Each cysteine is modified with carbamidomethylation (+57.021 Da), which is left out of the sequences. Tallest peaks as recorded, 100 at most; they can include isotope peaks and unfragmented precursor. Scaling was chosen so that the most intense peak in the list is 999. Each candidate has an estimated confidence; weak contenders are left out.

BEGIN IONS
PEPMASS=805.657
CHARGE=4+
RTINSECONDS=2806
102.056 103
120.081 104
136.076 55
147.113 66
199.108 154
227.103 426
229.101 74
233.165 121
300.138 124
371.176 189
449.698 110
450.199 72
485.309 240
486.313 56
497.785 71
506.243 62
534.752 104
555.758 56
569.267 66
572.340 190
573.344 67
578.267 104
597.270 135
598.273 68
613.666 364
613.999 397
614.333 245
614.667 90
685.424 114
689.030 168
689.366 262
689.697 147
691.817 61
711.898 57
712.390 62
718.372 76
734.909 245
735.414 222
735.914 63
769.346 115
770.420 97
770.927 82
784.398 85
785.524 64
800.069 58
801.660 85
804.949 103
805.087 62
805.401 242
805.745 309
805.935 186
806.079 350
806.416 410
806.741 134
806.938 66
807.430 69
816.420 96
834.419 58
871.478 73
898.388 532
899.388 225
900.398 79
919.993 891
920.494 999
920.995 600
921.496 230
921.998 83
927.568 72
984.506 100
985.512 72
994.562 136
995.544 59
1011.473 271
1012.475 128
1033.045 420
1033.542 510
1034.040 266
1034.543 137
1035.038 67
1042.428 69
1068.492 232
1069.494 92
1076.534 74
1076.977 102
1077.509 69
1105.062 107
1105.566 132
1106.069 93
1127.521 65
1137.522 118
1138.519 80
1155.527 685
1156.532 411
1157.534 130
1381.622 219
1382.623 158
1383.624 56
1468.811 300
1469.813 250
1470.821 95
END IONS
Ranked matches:
  ARGPEEEEIGSPEPMAAPASASQ(deam)KLSPLQKL	good, 85%
  other	speculative, 15%
Elemental formula: C138H227N37O49S
Share of listed intensity explained: 64%
Protein match: Kinesin-like protein KIF22 (KIF22, Q14807)
Order taken from the database: A1-E7, P12-E13, M15-L25, S26-L31
Ions assigned:
m/z 102.056: immonium E
m/z 199.108: internal-PE-CO
m/z 227.103: internal-PE
m/z 229.101: internal-PM
m/z 300.138: internal-PMA
m/z 371.176: internal-PMAA
m/z 449.698: b8++
m/z 450.199: b8++ iso1
m/z 506.243: b9++
m/z 534.752: b10++
m/z 569.267: b11-H2O++
m/z 578.267: b11++
m/z 597.270: internal-PEPMAA
m/z 598.273: internal-PEPMAA iso1
m/z 613.666: y18+++
m/z 613.999: y18+++ iso1
m/z 614.333: y18+++ iso2
m/z 614.667: y18+++ iso3
m/z 685.424: y6
m/z 689.030: y20+++
m/z 689.366: y20+++ iso1
m/z 689.697: y20+++ iso2
m/z 769.346: b7
m/z 871.478: y17++
m/z 898.388: b8
m/z 899.388: b8 iso1
m/z 900.398: b8 iso2
m/z 919.993: y18++
m/z 920.494: y18++ iso1
m/z 920.995: y18++ iso2
m/z 921.496: y18++ iso3
m/z 1011.473: b9
m/z 1012.475: b9 iso1
m/z 1033.045: y20++
m/z 1033.542: y20++ iso1
m/z 1034.040: y20++ iso2
m/z 1034.543: y20++ iso3
m/z 1068.492: b10
m/z 1069.494: b10 iso1
m/z 1137.522: b11-H2O
m/z 1138.519: b11-H2O iso1
m/z 1155.527: b11
m/z 1156.532: b11 iso1
m/z 1157.534: b11 iso2
m/z 1381.622: b13
m/z 1382.623: b13 iso1
m/z 1383.624: b13 iso2

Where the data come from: The sample comes from Homo sapiens. Sample details: strain: Jurkat; extract: K-GG peptide immunoprecipitation; method: SILAC triple labelling (light/medium/heavy), basic reversed-phase fractionation; fraction: basic reversed-phase fraction 4. Peptides were fragmented with HCD.